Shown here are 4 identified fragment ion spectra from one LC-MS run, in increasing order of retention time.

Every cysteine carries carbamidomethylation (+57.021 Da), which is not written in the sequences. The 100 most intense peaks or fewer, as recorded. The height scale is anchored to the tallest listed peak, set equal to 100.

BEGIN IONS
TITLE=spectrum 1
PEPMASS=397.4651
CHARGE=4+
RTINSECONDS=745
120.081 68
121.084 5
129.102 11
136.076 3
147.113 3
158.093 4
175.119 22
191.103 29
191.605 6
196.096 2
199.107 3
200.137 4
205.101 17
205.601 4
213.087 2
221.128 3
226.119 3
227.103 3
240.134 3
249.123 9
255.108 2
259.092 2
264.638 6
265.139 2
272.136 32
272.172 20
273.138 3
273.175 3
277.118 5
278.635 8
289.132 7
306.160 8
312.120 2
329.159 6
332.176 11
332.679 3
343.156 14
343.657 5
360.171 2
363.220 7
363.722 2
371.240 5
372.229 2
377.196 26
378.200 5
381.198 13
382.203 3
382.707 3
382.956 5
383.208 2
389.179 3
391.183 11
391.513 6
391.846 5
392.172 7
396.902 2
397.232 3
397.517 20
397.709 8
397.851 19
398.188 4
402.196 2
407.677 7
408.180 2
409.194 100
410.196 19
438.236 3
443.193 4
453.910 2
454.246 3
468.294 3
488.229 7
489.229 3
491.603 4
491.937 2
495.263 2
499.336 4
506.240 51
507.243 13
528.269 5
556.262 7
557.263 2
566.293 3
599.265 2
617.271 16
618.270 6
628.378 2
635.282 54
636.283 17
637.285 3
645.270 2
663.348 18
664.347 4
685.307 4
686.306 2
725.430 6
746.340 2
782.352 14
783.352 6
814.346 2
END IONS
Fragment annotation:
175.12,y1 +R
272.17,y2 +P
371.24,y3 +V
499.34,y4 +K
628.38,y5 +E
725.43,y6 +P
363.22,y6(2+)
453.91,y11(3+)
491.60,y12(3+) +L
158.09,y1-NH3
200.14,a2
273.18,y2 13C
363.72,y6(2+) 13C
454.25,y11(3+) 13C
491.94,y12(3+) 13C
Assignment: NLDRPHEPEKVPR (very likely, 90%)
PTMs: none
Monoisotopic mass: 1585.8325 Da
Error: -0.8 ppm
Taxon: Mus musculus
Measured neutral mass: 1585.831 Da
Residues whose order the peaks leave open: D3-E7

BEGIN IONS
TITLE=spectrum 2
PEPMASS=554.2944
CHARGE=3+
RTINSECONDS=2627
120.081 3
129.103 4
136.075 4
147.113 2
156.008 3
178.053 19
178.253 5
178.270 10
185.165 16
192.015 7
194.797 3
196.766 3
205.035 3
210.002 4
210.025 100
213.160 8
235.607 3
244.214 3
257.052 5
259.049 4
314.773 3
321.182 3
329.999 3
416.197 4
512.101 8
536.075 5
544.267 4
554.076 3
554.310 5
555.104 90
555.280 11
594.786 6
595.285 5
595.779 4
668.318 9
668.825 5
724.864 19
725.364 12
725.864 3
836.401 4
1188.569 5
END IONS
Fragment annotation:
147.11,y1 +K
544.27,y9(2+)
1188.57,y10 +T
594.79,y10(2+)
668.32,y11(2+) +F
724.86,y12(2+) +L
213.16,b2 +LV
129.10,y1-H2O
185.17,a2
120.08,imm. F
136.08,imm. Y
595.29,y10(2+) 13C
668.83,y11(2+) 13C
725.36,y12(2+) 13C
725.86,y12(2+) 13C2
Assignment: LVLFTSEHSHYSIK (very likely, 90%)
PTMs: none
Monoisotopic mass: 1659.8621 Da
Error: -0.4 ppm
Taxon: Mus musculus
Measured neutral mass: 1659.861 Da
Residues whose order the peaks leave open: L1-V2, S6-I13

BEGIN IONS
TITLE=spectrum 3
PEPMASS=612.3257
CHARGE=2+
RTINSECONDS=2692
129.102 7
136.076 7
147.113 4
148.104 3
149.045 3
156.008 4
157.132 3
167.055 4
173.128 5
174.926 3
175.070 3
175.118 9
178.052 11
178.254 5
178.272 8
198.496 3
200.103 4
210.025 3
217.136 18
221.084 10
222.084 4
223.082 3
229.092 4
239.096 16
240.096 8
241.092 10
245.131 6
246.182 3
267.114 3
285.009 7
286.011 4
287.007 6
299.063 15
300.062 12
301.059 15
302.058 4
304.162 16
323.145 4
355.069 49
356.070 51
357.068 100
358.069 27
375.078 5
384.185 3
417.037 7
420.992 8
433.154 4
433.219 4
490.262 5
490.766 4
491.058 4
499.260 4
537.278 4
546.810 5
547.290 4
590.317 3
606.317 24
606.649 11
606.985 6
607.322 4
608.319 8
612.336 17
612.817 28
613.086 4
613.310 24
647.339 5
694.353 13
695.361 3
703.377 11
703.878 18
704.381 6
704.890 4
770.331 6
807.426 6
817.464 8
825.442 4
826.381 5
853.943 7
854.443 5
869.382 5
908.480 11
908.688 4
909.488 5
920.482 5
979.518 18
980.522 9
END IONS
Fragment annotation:
175.12,y1 +R
304.16,y2 +E
547.29,y4 +KD
694.35,y5 +F
807.43,y6 +L
908.48,y7 +T
979.52,y8 +A
490.26,y8(2+)
546.81,y9(2+) +L
245.13,b2 +ML
920.48,b8
217.14,a2
490.77,y8(2+) 13C
695.36,y5 13C
909.49,y7 13C
980.52,y8 13C
Assignment: MLATLFKDER (near certain, 99%)
PTMs: none
Monoisotopic mass: 1222.6380 Da
Error: -0.9 ppm
Taxon: Mus musculus
Measured neutral mass: 1222.637 Da
Residues whose order the peaks leave open: K7-D8

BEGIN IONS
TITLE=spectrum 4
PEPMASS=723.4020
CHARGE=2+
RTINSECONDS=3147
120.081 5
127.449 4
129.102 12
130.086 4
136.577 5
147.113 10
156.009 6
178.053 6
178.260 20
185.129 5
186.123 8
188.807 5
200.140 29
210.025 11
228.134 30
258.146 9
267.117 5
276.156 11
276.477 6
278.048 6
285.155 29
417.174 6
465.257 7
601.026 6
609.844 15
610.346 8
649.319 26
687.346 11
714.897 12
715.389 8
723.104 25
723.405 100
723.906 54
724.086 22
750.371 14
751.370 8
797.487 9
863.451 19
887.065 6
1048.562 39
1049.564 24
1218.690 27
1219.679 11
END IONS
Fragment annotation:
147.11,y1 +K
276.16,y2 +E
649.32,y5 +PFE
750.37,y6 +T
863.45,y7 +I
1048.56,y9 +GK
1218.69,y11 +GI
609.84,y11(2+)
228.13,b2 +NL
285.16,b3 +G
797.49,b8
129.10,y1-H2O
130.09,y1-NH3
258.15,y2-H2O
200.14,a2
714.90,p-NH3(2+)
723.41,p(2+)
186.12,GK internal
120.08,imm. F
610.35,y11(2+) 13C
723.91,p(2+) 13C
751.37,y6 13C
1049.56,y9 13C
Assignment: NLGIGKITPFEEK (near certain, 99%)
PTMs: none
Monoisotopic mass: 1444.7926 Da
Error: -2.2 ppm
Taxon: Mus musculus
Measured neutral mass: 1444.789 Da
Residues whose order the peaks leave open: N1-L2, G5-K6, P9-E11

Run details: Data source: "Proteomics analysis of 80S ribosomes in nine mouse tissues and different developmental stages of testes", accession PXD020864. Sampled organism(s): Mus musculus. 80S monosomes isolated; proteins extracted in urea buffer, trypsin digested, desalted on tC18 Sep-Pak; nanoLC (Easy-nLC 1200, PepMap C18 trap and 25 cm analytical column) coupled to Orbitrap Fusion Lumos. The sample: material: brain; time: adult; extract: 80S ribosome (monosome) proteins. The peptides result from digestion with trypsin. Recorded with HCD fragmentation (instrument: Orbitrap Fusion Lumos).